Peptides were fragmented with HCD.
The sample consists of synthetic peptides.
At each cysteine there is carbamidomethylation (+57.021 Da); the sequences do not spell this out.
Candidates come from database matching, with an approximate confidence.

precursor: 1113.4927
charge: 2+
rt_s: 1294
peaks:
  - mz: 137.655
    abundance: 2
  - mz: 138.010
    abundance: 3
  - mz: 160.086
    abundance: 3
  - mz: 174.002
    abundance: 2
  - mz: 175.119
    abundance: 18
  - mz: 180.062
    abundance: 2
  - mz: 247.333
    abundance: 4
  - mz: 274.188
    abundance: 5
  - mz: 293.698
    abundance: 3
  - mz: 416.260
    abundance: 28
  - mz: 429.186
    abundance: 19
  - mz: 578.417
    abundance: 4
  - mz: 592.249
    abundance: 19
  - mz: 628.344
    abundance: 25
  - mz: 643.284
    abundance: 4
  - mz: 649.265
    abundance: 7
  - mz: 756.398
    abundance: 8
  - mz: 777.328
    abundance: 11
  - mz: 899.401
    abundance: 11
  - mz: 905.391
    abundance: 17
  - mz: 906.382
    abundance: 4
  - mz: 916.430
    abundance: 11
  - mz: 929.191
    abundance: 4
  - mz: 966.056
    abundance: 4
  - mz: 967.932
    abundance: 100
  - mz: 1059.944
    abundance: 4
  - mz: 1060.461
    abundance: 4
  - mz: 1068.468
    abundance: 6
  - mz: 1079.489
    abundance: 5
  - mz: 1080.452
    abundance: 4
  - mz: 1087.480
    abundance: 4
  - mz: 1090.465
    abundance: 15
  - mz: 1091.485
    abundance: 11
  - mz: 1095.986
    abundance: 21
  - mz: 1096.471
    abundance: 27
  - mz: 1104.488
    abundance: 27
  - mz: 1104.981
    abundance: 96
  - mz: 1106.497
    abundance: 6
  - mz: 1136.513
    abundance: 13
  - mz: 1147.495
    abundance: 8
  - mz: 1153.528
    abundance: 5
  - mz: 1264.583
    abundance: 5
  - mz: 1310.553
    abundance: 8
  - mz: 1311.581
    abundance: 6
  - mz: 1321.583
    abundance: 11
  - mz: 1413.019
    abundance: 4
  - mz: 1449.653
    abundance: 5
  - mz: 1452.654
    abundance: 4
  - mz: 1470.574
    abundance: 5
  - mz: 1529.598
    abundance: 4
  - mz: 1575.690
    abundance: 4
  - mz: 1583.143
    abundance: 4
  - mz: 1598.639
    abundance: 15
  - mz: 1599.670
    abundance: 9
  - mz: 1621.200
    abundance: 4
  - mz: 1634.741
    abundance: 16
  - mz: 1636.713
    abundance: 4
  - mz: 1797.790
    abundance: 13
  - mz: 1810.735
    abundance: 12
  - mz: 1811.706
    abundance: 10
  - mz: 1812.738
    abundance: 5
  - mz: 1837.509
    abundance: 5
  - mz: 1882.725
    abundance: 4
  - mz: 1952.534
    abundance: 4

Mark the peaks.
175.12 is y1 +R | 274.19 is y2 +V | 416.26 is y4 +AA | 628.34 is y6 +PD | 756.40 is y7 +Q | 916.43 is y8 +C | 1079.49 is y9 +Y | 1136.51 is y10 +G | 1264.58 is y11 +Q | 1321.58 is y12 +G | 1449.65 is y13 +Q | 1634.74 is y15 +GQ | 1797.79 is y16 +Y | 899.40 is y16++ | 967.93 is y17++ +H | 429.19 is b3 +YQH | 592.25 is b4 +Y | 649.27 is b5 +G | 777.33 is b6 +Q | 905.39 is b7 +Q | 1090.47 is b9 +GQ | 1147.50 is b10 +G | 1310.55 is b11 +Y | 1470.57 is b12 +C | 1598.64 is b13 +Q | 1810.74 is b15 +PD | 1104.49 is p-H2O++ | 1104.98 is p-NH3++

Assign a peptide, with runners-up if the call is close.
1. YQHYGQQGQGYCQPDAAVR (99%)

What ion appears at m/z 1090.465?
For m/z 1090.465, the assignment is b9: the first 9 residues (YQHYGQQGQ), charge 1+.

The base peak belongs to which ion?
The ion y17++ accounts for m/z 967.932: the last 17 residues (HYGQQGQGYCQPDAAVR), charge 2+.